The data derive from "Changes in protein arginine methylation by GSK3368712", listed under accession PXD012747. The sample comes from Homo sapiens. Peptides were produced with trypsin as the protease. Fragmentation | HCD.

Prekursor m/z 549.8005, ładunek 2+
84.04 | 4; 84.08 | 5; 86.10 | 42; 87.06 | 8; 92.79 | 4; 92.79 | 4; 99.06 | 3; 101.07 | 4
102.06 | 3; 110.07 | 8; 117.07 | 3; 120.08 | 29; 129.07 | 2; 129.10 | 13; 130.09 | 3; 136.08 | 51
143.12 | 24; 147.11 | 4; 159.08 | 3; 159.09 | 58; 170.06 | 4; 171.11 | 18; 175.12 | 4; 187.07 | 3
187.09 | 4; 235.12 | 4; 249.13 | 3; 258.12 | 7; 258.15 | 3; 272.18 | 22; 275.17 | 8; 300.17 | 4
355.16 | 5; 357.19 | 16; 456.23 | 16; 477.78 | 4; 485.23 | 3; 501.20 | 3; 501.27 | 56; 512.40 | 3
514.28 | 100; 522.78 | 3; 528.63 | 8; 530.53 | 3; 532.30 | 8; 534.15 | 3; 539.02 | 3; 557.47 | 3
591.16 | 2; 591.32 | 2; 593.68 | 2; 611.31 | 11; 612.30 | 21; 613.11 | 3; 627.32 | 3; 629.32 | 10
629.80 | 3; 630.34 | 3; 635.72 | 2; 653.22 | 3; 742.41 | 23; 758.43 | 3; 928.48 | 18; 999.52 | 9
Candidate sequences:
  VAWIQPEQK, 0.99
Calculated mass: 1097.5869 Da
Matched intensity: 57%
Protein: Terminal nucleotidyltransferase 4A (TENT4A, Q5XG87)
Residues: 5-13
Taxon: Homo sapiens
Observed mass: 1097.586 Da
Stretches of unproven order: P6-E7
Assignments:
- 84.04: imm. E-H2O
- 84.08: imm. K-NH3
- 86.10: imm. L/I
- 101.07: imm. Q
- 102.06: imm. E
- 129.10: y1-H2O
- 130.09: y1-NH3
- 143.12: a2
- 147.11: y1
- 159.09: imm. W
- 171.11: b2
- 258.12: int. AW
- 258.15: y2-NH3
- 272.18: int. WI-CO
- 275.17: y2
- 300.17: int. WI
- 355.16: int. QPE
- 357.19: b3
- 456.23: y7-NH3++
- 501.27: y4
- 611.31: y5-H2O
- 612.30: y5-NH3
- 629.32: y5
- 742.41: y6
- 928.48: y7
- 999.52: y8